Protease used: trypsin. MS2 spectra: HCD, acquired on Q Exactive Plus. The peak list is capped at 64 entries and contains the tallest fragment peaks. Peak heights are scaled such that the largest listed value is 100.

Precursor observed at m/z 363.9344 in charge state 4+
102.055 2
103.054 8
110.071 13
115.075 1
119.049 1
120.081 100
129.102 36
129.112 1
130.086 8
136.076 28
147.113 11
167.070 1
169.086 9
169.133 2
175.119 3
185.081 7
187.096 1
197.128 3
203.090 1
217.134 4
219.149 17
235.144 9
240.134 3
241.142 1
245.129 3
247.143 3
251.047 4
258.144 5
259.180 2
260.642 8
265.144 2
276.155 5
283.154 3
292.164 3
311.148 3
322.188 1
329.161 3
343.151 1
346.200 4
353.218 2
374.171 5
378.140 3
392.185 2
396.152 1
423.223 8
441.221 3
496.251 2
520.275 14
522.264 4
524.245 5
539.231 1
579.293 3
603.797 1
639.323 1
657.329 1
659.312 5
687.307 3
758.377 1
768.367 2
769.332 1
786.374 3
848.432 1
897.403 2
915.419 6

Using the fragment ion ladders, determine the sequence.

Given a precursor m/z of 363.9344 and a charge of 4+, the neutral mass equals 1451.708 Da.

y ladder as read from the C-terminus, with water plus a proton (19.018) as the base:
y1 147.113: +128.095 = K
y2 276.155: +129.042 = E
y3 423.223: +147.068 = F
y4 520.275: +97.052 = P
y5 657.329: +137.054 = H
y6 786.374: +129.045 = E
y7 915.419: +129.045 = E
Interval from the last y ion to the full peptide (MH+): 537.30 = a gap of unknown composition

Reading, N- to C-terminus: [537.30 Da]EEHPFEK (unresolved stretches are given as masses).

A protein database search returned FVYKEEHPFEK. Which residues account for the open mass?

537.30 Da is FVYK, whose residues add up to 537.295.
Calculated mass 1451.709 Da; observed 1451.708 Da.

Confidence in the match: very strong, 99%
Labelled peaks: 147.113 y1 | 276.155 y2 | 423.223 y3 | 520.275 y4 | 260.642 y4(2+) | 657.329 y5 | 786.374 y6 | 915.419 y7 | 522.264 y8(2+) | 603.797 y9(2+) | 247.143 b2 | 129.102 y1-18 | 130.086 y1-17 | 258.144 y2-18 | 639.323 y5-18 | 768.367 y6-18 | 897.403 y7-18 | 219.149 a2 | 217.134 int(PF-28) | 245.129 int(PF) | 292.164 int(YK) | 374.171 int(PFE) | 378.140 int(EEH-18) | 396.152 int(EEH) | 524.245 int(KEEH) | 102.055 immonium E | 110.071 immonium H | 120.081 immonium F | 136.076 immonium Y